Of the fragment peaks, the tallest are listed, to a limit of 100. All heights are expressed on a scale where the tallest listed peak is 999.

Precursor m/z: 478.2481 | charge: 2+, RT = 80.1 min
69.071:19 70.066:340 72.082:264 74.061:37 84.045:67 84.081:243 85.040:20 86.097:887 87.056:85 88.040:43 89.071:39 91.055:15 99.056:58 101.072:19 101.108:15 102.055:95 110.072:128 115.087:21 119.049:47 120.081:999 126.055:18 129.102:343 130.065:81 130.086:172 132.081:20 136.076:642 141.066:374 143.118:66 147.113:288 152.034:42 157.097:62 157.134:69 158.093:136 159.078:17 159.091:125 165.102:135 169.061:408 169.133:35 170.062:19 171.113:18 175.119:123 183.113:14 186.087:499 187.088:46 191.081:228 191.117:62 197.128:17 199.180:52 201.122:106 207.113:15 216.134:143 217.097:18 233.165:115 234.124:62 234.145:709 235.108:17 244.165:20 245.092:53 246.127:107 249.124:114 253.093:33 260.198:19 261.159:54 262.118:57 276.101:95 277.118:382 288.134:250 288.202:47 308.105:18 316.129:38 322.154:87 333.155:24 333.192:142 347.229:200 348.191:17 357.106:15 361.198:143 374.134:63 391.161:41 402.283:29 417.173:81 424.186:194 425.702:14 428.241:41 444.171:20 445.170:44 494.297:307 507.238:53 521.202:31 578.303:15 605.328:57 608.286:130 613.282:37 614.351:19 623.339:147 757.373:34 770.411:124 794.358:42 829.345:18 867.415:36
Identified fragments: y_1 = 147.113 | y_2 = 234.145 | y_3 = 347.229 | y_4 = 494.297 | y_5 = 623.339 | y_6 = 770.411 | b_2 = 186.087 | b_3 = 333.155 | y_1-H2O = 129.102 | y_1-NH3 = 130.086 | y_2-H2O = 216.134 | y_5-H2O = 605.328 | b_2-NH3 = 169.061 | b_3-NH3 = 316.129 | b_4-NH3 = 445.170 | a_2 = 158.093 | internal IS-H2O = 183.113 | internal IS = 201.122 | internal FI-CO = 233.165 | internal NF-CO = 234.124 | internal FE-CO = 249.124 | internal FI = 261.159 | internal NF = 262.118 | internal FE = 277.118 | internal FIS = 348.191 | internal NFE = 391.161 | internal FEF = 424.186 | E-H2O immonium = 84.045 | K-NH3 immonium = 84.081 | L/I immonium = 86.097 | N immonium = 87.056 | K immonium = 101.108 | E immonium = 102.055 | F immonium = 120.081 | b_2 iso1 = 187.088
Sequence: ANFEFISK (99%)
PTMs: none
Elemental formula: C45H66N10O13
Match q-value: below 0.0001
Order not shown by the fragments: A1-N2

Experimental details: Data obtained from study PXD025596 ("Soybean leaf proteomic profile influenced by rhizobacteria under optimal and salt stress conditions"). Source organism: Glycine max. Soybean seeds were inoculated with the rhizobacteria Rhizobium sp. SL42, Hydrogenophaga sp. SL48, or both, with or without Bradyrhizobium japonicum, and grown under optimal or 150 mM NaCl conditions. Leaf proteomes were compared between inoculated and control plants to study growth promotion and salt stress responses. Sample conditions: material: leaf; setting: growth chamber, vermiculite; time: 28 days after planting. Enzyme used for proteolysis: trypsin. Acquisition was done on Q Exactive HF.